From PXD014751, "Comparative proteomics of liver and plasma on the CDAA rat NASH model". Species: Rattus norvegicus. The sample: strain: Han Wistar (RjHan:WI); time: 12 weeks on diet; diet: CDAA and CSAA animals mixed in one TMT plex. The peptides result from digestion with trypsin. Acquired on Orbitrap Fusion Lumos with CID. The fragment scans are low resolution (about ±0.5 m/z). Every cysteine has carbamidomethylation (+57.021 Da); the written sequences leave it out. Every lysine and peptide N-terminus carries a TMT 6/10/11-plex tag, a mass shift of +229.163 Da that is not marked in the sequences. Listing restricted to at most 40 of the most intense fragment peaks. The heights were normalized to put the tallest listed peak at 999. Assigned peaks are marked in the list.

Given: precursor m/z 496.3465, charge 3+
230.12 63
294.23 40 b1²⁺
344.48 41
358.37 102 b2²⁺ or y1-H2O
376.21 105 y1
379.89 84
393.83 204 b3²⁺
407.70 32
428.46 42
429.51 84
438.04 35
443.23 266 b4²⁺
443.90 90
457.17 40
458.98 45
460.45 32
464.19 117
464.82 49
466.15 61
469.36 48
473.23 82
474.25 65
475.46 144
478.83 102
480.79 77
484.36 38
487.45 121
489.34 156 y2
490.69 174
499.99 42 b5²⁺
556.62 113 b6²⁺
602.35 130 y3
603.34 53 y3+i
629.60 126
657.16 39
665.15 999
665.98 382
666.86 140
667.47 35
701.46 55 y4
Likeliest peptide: KQAVLLK [99%]
Modifications: only the fixed ones
Elemental formula: C61[13C]12H130N13[15N]3O15
Theoretical neutral mass: 1486.0215 Da
Precursor mass error: -2.6 ppm
Bond coverage: 5 of 6
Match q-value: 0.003
Protein's organism: Rattus norvegicus
Residues the ladder does not order: Q2-A3